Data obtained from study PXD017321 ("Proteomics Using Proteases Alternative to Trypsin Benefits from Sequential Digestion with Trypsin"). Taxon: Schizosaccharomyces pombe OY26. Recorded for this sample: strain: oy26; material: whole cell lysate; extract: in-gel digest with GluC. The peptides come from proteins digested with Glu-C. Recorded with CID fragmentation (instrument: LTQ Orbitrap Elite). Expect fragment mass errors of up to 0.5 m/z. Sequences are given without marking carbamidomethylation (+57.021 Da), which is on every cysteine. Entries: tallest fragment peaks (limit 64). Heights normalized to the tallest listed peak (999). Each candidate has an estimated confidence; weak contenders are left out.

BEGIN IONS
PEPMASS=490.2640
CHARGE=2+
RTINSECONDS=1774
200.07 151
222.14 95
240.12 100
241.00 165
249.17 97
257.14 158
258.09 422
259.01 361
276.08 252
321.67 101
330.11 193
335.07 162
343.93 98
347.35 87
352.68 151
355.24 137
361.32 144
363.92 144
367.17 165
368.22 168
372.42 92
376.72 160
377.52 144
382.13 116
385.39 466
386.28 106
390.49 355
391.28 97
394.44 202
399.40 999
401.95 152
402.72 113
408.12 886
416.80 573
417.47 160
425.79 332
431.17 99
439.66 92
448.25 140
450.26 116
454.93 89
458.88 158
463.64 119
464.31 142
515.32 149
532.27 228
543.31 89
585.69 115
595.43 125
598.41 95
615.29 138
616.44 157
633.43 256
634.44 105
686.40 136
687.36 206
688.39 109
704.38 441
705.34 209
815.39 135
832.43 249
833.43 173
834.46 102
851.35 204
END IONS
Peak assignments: 276.08: y2+, 448.25: y4+, 851.35: y7+, 257.14: b2+, 385.39: b3+, 532.27: b4+, 633.43: b5+, 704.38: b6+, 832.43: b7+, 416.80: b7++, 330.11: y3-NH3+, 431.17: y4-NH3+, 240.12: b2-NH3+, 367.17: b3-H2O+, 368.22: b3-NH3+, 615.29: b5-H2O+, 686.40: b6-H2O+, 687.36: b6-NH3+, 815.39: b7-NH3+, 386.28: b3+ 13C, 634.44: b5+ 13C, 688.39: b6-NH3+ 13C, 705.34: b6+ 13C
Top candidate: KKQFTAQE (99%)
Modified residues: none
Mass error: +0.0 ppm
Explained intensity: 38%
Backbone bonds with an ion: 7 of 7
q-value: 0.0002
Protein: Ribosome-associated molecular chaperone sks2 (sks2, Q10284)
Residues: 113-120
Neutral mass: 978.513 Da